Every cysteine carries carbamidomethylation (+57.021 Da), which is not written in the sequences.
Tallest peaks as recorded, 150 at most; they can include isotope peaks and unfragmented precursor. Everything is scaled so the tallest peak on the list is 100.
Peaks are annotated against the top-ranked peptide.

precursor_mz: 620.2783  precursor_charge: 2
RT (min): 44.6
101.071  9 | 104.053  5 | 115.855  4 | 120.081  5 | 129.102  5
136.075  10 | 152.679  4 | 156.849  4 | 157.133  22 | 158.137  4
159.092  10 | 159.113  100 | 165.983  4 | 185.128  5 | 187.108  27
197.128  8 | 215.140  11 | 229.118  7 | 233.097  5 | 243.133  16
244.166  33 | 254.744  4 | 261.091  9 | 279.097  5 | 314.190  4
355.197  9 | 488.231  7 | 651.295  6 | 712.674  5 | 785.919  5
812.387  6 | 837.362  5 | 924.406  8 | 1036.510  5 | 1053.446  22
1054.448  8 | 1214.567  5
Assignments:
- y2+ +PK, 244.166
- y4+ +DE, 488.231
- y5+ +Y, 651.295
- y6+ +W, 837.362
- y7+ +S, 924.406
- y8+ +E, 1053.446
- b2+ +SV, 187.108
- y1-H2O+, 129.102
- y3-H2O+, 355.197
- a2+, 159.113
- int(VE), 229.118
- int(YD), 279.097
- Y immonium, 136.075
- W immonium, 159.092
- y8+ 13C, 1054.448
Hits:
  SVESWYDEPK: 0.99
Chemical formula: C56H78N12O20; Intensity explained: 63%; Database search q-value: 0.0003

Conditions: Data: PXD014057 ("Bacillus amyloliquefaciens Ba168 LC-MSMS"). The biological material was derived from Bacillus amyloliquefaciens. Recorded for this sample: strain: Ba168 (CGMCC 6462); material: culture supernatant proteins; medium: inorganic nitrogen medium (glucose, ammonium sulfate); time: 72 h; extract: ammonium sulfate precipitate, tryptic digest. Proteins were cut into peptides with trypsin. The instrument used was Q Exactive.